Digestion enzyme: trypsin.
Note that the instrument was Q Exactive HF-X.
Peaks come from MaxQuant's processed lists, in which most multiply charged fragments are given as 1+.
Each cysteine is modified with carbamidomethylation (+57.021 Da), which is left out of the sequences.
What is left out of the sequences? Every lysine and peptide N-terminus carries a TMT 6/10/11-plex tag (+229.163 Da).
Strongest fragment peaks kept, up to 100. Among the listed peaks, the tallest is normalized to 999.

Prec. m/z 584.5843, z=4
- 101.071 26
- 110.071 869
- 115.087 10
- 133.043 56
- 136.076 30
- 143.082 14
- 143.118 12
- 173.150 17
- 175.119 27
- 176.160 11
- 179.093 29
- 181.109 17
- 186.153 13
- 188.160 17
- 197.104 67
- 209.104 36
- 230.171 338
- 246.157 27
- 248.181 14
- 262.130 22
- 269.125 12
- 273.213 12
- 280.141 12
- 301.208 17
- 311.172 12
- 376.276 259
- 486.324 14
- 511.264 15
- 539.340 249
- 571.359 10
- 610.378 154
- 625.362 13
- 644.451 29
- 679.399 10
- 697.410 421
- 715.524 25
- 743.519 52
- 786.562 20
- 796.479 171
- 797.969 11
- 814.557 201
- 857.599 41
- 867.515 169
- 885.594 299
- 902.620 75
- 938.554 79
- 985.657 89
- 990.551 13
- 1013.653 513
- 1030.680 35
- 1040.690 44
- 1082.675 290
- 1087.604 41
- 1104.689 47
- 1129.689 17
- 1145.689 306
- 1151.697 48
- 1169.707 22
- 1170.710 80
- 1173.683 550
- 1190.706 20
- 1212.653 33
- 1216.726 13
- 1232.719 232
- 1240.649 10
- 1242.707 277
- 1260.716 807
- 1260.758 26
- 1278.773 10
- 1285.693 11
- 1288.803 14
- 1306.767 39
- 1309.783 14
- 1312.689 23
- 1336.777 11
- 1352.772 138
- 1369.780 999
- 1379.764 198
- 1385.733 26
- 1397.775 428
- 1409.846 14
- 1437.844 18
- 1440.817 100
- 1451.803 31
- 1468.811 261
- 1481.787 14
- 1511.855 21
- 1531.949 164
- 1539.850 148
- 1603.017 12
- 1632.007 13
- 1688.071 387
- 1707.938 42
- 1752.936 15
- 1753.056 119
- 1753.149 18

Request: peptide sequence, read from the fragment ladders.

A neutral mass of 2334.308 Da follows from the precursor at m/z 584.5843 with charge 4+.

y series, C-terminal end first, starting from the mass of water plus a proton (19.018):
y1 376.276: +357.258 = K(+229.16)
y2 539.340: +163.064 = Y
y3 610.378: +71.038 = A
y4 697.410: +87.032 = S
y5 796.479: +99.069 = V
y6 867.515: +71.036 = A
y7 938.554: +71.039 = A
Spacing between the final y ion and MH+: 1396.76 = a stretch that the mass alone does not identify

From the N-terminus, the b series, with one proton (1.007) as its origin:
b2 644.451: +643.444 = a gap that may be G + K(+229.16), after taking off the terminal +229.16 (this step gives no order)
b3 743.519: +99.068 = V
b4 814.557: +71.038 = A
b5 885.594: +71.037 = A
b6 1013.653: +128.059 = Q
b7 1173.683: +160.030 = C(+57.02)
b8 1260.716: +87.033 = S
b9 1397.775: +137.059 = H
b10 1468.811: +71.036 = A
b11 1539.850: +71.039 = A

Result: [gap 643.444]VAAQCSHAAVSAYK, incomplete where a mass is shown.

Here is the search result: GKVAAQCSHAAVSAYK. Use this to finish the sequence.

643.444: (+229.16)-GK(+229.16), 643.442 by calculation
Calculated mass 2334.309 Da; observed 2334.308 Da.

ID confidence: confident, 99%
Ions assigned:
- 101.07: immonium Q
- 110.07: immonium H
- 115.09: internal AA-CO
- 133.04: immonium C(cam)
- 136.08: immonium Y
- 143.08: internal AA
- 181.11: internal HA-CO
- 209.10: internal HA
- 230.17: intact tag
- 280.14: internal HAA
- 376.28: y1
- 539.34: y2
- 610.38: y3
- 644.45: b2
- 679.40: y4-H2O
- 697.41: y4
- 715.52: a3
- 743.52: b3
- 786.56: a4
- 796.48: y5
- 814.56: b4
- 857.60: a5
- 867.52: y6
- 885.59: b5
- 938.55: y7
- 985.66: a6
- 1013.65: b6
- 1145.69: a7
- 1173.68: b7
- 1232.72: a8
- 1242.71: b8-H2O
- 1260.72: b8
- 1369.78: a9
- 1379.76: b9-H2O
- 1397.78: b9
- 1440.82: a10
- 1468.81: b10
- 1511.86: a11
- 1539.85: b11
- 1707.94: b13-H2O